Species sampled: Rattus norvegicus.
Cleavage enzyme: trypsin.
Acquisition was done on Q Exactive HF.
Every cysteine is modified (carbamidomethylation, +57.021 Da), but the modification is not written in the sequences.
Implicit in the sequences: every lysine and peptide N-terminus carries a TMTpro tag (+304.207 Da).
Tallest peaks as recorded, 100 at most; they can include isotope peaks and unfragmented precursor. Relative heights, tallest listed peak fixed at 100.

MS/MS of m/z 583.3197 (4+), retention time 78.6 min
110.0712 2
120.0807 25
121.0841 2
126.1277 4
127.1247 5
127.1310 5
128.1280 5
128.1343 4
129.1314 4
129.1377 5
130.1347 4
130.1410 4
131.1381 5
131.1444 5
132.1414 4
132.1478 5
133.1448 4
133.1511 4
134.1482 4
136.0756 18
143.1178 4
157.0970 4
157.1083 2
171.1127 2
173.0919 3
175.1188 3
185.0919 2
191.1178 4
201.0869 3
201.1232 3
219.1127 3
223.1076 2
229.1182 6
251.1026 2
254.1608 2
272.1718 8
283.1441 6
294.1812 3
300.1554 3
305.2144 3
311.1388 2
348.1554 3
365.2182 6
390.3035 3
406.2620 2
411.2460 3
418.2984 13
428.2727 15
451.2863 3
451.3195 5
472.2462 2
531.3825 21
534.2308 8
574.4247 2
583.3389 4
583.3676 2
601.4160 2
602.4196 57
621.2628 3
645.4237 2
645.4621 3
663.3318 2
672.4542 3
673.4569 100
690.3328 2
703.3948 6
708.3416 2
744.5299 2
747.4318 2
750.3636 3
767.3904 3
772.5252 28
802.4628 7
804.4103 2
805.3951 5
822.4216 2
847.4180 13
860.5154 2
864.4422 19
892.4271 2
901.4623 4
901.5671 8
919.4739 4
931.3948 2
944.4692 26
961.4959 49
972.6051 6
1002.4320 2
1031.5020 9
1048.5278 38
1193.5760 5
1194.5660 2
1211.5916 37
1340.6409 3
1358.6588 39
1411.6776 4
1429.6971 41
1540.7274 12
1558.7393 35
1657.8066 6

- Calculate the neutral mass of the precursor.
  2329.250 Da, calculated as (m/z − 1.00728) × 4.

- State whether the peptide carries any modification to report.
  No, there is none to report.

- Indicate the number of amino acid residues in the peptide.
  The peptide has 18 residues.

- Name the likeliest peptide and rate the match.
  LLAAVEAFYSPPSHDRPR
Estimated confidence: very high
Other candidates: none

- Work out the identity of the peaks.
  imm H	110.0712
imm F	120.0807
imm F isotope	121.0841
reporter	126.1277
reporter	127.1247
reporter	127.1310
reporter	128.1280
reporter	128.1343
reporter	129.1314
reporter	129.1377
reporter	130.1347
reporter	130.1410
reporter	131.1381
reporter	131.1444
reporter	132.1414
reporter	132.1478
reporter	133.1448
reporter	133.1511
reporter	134.1482
imm Y	136.0756
internal AV-CO	143.1178
internal SP-CO	157.0970
y1-H2O	157.1083
internal AV	171.1127
internal EA-CO	173.0919
y1	175.1188
internal SP	185.0919
internal AF-CO	191.1178
internal EA	201.0869
internal VE-CO	201.1232
internal AF	219.1127
internal YS-CO	223.1076
internal VE	229.1182
internal YS	251.1026
y2-H2O	254.1608
y2	272.1718
internal FY-CO	283.1441
internal AVE	300.1554
intact tag	305.2144
internal FY	311.1388
internal EAF	348.1554
a1	390.3035
y3-NH3	411.2460
b1	418.2984
y3	428.2727
y8-H2O²⁺	472.2462
b2	531.3825
internal PPSHD	534.2308
a3	574.4247
b3	602.4196
a4	645.4621
y5-NH3	663.3318
b4	673.4569
internal PPSHDR	690.3328
a5	744.5299
y6-NH3	750.3636
y6	767.3904
b5	772.5252
y7-NH3	847.4180
y7	864.4422
b6	901.5671
y8-NH3	944.4692
y8	961.4959
b7	972.6051
y9-NH3	1031.5020
y9	1048.5278
y10-H2O	1193.5760
y10	1211.5916
y11-H2O	1340.6409
y11	1358.6588
y12-H2O	1411.6776
y12	1429.6971
y13-H2O	1540.7274
y13	1558.7393
y14	1657.8066

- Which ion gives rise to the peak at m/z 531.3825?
  The peak at m/z 531.3825 is b2: the first 2 residues (LL), charge 1+.

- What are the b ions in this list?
  b1, b2, b3, b4, b5, b6 and b7.